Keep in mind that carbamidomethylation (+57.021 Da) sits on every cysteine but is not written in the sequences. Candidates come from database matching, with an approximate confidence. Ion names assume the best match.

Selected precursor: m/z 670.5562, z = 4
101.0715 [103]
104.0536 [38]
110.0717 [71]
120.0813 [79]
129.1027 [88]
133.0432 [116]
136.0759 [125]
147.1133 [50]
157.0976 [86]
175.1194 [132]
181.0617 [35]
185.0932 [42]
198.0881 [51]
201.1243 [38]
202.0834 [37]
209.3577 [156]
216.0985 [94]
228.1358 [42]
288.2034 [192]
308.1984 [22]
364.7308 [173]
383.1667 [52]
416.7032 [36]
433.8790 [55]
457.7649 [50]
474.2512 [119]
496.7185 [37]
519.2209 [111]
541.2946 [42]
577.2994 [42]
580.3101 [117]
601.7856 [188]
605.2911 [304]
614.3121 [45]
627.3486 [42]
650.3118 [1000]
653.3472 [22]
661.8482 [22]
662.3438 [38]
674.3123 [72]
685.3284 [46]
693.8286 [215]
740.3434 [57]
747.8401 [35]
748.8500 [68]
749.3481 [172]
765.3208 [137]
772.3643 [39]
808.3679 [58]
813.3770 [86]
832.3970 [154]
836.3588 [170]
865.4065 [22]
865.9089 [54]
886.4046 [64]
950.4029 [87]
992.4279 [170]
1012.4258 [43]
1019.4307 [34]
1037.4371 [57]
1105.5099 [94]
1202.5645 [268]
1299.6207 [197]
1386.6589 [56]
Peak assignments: 101.0715 is Imm-Q; 104.0536 is Imm-M; 110.0717 is Imm-H; 133.0432 is Imm-C(cam); 136.0759 is Imm-Y; 157.0976 is int. SP-CO; 175.1194 is y1; 185.0932 is int. SP; 198.0881 is int. SQ-H2O; 202.0834 is int. NS; 216.0985 is int. SQ; 288.2034 is y2; 308.1984 is int. PPL; 383.1667 is b6++; 416.7032 is y6++; 433.8790 is y10+++; 474.2512 is b4; 496.7185 is y7++; 519.2209 is b9++; 541.2946 is b5-CH4SO; 577.2994 is a5; 580.3101 is y4; 601.7856 is y9++; 605.2911 is b5; 650.3118 is y10++; 693.8286 is y11++; 748.8500 is y12-H2O++; 749.3481 is y12-NH3++; 765.3208 is b6; 772.3643 is b7-CH4SO; 808.3679 is a7; 813.3770 is y13-NH3++; 832.3970 is y6; 836.3588 is b7; 865.4065 is y14++; 886.4046 is b8-CH4SO; 950.4029 is b8; 992.4279 is y7; 1019.4307 is b9-H2O; 1037.4371 is b9; 1105.5099 is y8; 1202.5645 is y9; 1299.6207 is y10; 1386.6589 is y11
Peptide call: M(ox)RGLMCANSQQSPPLCHDYELR
Confidence: 0.98
Alternative assignments: none
Elemental formula: C109H175N35O36S4
Calculated monoisotopic mass: 2678.1822 Da
Precursor error: +5.0 ppm
Cleavages seen: 15 of 21

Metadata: Taxonomy: Homo sapiens. Conditions of this sample: material: stimulated saliva; extract: LysC and trypsin digest; method: nano-LC C18 reversed phase, Q Exactive HF, top12 DDA HCD. Enzymatic digestion was performed using trypsin. The technique used to fragment the peptides was HCD.